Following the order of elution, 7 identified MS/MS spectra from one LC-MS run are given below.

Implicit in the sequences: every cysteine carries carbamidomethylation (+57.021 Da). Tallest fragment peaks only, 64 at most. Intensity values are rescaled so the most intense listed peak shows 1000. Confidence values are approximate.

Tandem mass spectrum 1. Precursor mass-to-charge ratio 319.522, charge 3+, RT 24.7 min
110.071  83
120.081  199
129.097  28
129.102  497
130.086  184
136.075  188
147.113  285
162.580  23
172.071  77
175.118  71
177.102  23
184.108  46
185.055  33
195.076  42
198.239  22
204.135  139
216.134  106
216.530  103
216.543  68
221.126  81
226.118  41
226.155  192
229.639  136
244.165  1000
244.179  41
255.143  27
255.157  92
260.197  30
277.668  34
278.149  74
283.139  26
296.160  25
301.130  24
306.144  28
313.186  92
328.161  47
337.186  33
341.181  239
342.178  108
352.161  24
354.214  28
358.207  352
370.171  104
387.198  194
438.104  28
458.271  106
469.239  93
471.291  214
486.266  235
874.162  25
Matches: {"SKGNVINPK": 0.99}
Intensity explained: 65%; From protein: Methionine--tRNA ligase (metG, B9L5J8); Order not fixed by the main ion series: S1-K2, G3-N4
Peak labels: y1-H2O (129.10); y1-NH3 (130.09); y1 (147.11); int(GN) (172.07); b2 (216.13); y2-H2O (226.16); y2 (244.17); b3-H2O (255.14); y3-NH3 (341.18); y3 (358.21); b4-NH3 (370.17); b4 (387.20); a5 (458.27); b5-NH3 (469.24); y4 (471.29); b5 (486.27)

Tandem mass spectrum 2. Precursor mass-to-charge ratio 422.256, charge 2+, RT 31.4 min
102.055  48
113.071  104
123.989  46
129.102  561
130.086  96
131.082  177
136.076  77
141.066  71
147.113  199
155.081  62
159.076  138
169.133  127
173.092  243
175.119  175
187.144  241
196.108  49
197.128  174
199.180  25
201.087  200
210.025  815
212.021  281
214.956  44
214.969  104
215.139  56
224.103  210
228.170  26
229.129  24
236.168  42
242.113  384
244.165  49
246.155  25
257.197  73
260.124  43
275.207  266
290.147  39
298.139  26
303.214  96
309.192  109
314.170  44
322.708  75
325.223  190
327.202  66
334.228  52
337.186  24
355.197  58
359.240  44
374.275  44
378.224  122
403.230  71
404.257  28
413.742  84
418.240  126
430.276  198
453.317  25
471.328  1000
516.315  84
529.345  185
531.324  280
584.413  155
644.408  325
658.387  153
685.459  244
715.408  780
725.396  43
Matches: {"KGEVALAR": 0.99}
Intensity explained: 17%; From protein: YfdX protein (NAMH_1027, B9L9X0); Order not fixed by the main ion series: none
Peak labels: imm E (102.06); y1 (175.12); y2-NH3 (229.13); y2 (246.16); b3-NH3 (298.14); y3 (359.24); precursor-NH3++ (413.74); y4 (430.28); y5 (529.35); y6 (658.39); y7 (715.41)

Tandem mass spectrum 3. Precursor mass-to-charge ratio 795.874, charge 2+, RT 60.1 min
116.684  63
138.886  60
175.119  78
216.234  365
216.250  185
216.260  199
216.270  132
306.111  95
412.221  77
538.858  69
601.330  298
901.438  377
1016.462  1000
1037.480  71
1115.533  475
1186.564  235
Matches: {"GLSM[Oxidation]AVDGNEPDTIR": 0.90}
Intensity explained: 70%; From protein: Motility protein A-flagellar motor component (NAMH_1162, B9LAA0); Order not fixed by the main ion series: G1-M4, G8-E10, P11-I14
Peak labels: y1 (175.12); int(SM[Oxidation]A) (306.11); b5-CH4SO (412.22); y5 (601.33); y8 (901.44); y9 (1016.46); y10 (1115.53); y11 (1186.56)

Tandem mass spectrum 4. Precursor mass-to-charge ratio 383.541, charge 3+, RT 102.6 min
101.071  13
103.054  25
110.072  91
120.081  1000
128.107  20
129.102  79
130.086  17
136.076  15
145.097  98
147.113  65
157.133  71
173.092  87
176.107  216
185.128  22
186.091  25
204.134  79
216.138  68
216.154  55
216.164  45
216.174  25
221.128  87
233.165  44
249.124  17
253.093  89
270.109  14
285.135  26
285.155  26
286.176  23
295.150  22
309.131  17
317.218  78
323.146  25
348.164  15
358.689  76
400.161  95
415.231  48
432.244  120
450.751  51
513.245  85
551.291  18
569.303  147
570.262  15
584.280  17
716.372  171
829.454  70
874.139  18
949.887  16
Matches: {"FTALFHDLGK": 0.99}
Intensity explained: 80%; From protein: Bifunctional uridylyltransferase/uridylyl-removing enzyme (glnD, B9L5N2); Order not fixed by the main ion series: F1-T2
Peak labels: imm H (110.07); imm F (120.08); y1-H2O (129.10); y1-NH3 (130.09); int(TA-CO) (145.10); y1 (147.11); int(AL-CO) (157.13); int(TA) (173.09); int(AL) (185.13); y2 (204.13); a2 (221.13); b2 (249.12); int(HD) (253.09); int(FH) (285.14); y5++ (285.16); int(TAL) (286.18); y3 (317.22); y6++ (358.69); int(FHD) (400.16); y7++ (415.23); y4 (432.24); y8++ (450.75); int(LFHD) (513.25); y5-H2O (551.29); y5 (569.30); y6 (716.37); y7 (829.45)

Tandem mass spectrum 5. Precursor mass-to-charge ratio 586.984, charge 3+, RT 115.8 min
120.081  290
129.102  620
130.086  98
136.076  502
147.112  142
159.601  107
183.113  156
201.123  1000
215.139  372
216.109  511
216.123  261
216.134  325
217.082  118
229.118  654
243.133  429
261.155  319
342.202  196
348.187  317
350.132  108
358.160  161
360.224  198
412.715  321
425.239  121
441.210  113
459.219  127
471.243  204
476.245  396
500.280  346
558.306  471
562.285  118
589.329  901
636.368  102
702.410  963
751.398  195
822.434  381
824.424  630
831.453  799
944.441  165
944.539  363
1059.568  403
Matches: {"KGHLTATDLADYLVNK": 0.90}
Intensity explained: 27%; From protein: Argininosuccinate lyase (argH, B9L9W6); Order not fixed by the main ion series: K1-D8, Y12-L13
Peak labels: y1-H2O (129.10); y1-NH3 (130.09); imm Y (136.08); y1 (147.11); y2 (261.16); int(ADY) (350.13); y3 (360.22); b8++ (412.72); b11++ (562.29); y5 (636.37); y6 (751.40); y7 (822.43); b8 (824.42)

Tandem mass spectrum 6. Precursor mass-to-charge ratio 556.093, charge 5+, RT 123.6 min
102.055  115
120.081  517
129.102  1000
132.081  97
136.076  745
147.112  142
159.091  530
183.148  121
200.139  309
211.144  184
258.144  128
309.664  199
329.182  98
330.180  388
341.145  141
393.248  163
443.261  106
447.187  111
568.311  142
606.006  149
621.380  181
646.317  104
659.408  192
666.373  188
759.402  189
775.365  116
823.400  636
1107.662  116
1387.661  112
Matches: {"AKEPGYEWLNEKPLVAKPDM[Oxidation]LFGK": 0.90}
Intensity explained: 77%; From protein: ATP-citrate synthase (ATP-citrate (Pro-S-)-lyase) (NAMH_0713, B9L916); Order not fixed by the main ion series: A1-K2, P4-Y6, N10-K12, P13-K17, P18-G23
Peak labels: imm E (102.06); imm F (120.08); y1-H2O (129.10); imm Y (136.08); y1 (147.11); imm W (159.09); int(PL-CO) (183.15); b2 (200.14); int(PL) (211.14); int(KE) (258.14); b3 (329.18); int(EPGY) (447.19); y15+++ (568.31); y16+++ (606.01); b6 (646.32); y12++ (666.37); y7-CH4SO (759.40); b7 (775.37); y7 (823.40)

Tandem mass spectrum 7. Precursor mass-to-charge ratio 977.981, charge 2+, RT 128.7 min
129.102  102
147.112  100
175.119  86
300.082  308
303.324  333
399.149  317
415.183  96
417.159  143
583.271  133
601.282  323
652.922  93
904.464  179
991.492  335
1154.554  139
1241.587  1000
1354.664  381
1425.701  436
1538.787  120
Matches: {"DDSVLAISYSGESEELIK": 0.90}
Intensity explained: 87%; From protein: Carbohydrate isomerase, KpsF/GutQ family (NAMH_1590, B9L6I9); Order not fixed by the main ion series: D1-V4, G11-I17
Peak labels: y1-H2O (129.10); y1 (147.11); b3-H2O (300.08); b4-H2O (399.15); b4 (417.16); b6-H2O (583.27); b6 (601.28); y8 (904.46); y9 (991.49); y10 (1154.55); y11 (1241.59); y12 (1354.66); y13 (1425.70); y14 (1538.79)

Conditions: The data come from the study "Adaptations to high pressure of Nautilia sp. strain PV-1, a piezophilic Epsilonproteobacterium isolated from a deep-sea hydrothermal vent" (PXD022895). The biological material was derived from Nautilia sp. PV-1. Cells lysed in Laemmli buffer with sonication and urea, SDS-PAGE gel bands trypsin-digested, peptides desalted on a precolumn and separated on a 75 µm nano column; label-free spectral counting on Q Exactive HF with nanoelectrospray. Conditions of this sample: strain: PV-1; material: cells; genome: NZ_CP026530. Proteolytic enzyme: trypsin. Instrument for these spectra: Q Exactive HF.